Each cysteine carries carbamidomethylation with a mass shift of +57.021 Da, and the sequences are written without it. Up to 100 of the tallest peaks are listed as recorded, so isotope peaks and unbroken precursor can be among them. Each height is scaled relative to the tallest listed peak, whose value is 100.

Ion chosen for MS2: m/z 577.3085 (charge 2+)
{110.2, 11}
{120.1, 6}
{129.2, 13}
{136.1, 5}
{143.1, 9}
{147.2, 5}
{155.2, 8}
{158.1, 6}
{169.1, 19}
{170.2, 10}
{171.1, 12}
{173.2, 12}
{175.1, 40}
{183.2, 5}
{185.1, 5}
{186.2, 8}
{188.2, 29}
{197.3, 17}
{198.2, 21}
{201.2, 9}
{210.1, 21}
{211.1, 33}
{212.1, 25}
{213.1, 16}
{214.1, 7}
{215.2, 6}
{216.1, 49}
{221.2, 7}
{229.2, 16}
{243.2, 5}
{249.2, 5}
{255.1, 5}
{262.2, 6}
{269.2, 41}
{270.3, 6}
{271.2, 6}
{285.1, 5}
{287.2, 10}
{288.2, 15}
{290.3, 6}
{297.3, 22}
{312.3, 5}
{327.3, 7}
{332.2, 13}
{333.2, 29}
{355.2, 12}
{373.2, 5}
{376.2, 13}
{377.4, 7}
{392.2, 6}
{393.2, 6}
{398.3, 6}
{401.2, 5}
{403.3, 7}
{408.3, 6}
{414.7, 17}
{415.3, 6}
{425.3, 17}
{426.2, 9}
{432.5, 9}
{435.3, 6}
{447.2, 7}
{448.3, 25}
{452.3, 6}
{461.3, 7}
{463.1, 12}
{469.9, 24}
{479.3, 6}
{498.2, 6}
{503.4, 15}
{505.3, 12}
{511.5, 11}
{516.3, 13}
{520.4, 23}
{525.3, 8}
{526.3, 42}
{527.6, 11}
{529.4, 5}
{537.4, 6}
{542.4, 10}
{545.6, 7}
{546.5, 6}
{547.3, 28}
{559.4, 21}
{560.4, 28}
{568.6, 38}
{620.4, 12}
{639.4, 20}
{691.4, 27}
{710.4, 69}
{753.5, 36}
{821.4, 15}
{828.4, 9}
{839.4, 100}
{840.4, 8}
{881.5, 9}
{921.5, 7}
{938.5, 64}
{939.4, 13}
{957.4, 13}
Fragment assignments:
175.1,y1
288.2,y2
425.3,y3
526.3,y4
639.4,y5
753.5,y6
881.5,y7
938.5,y8
469.9,y8 2+
520.4,y9 2+
216.1,b2
401.2,b4
158.1,y1-NH3
271.2,y2-NH3
408.3,y3-NH3
921.5,y8-NH3
255.1,b3-H2O
498.2,b5-NH3
188.2,a2
373.2,a4
568.6,parent-H2O 2+
110.2,imm(H)
939.4,y8 isotope
Suggested sequence: NTGQNLTHLR (99%)
Theoretical neutral mass: 1152.6000 Da
Precursor error: +2.1 ppm
Matched intensity: 31%
Measured neutral mass: 1152.602 Da

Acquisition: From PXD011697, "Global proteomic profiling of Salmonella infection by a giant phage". Derived from Salmonella phage SPN3US. Recorded for this sample: material: cells; medium: M9CA medium with glucose. Proteins were digested with trypsin. Mass spectrometer used: Orbitrap Fusion Lumos. Low-resolution MS/MS; allow 0.5 m/z on fragment masses.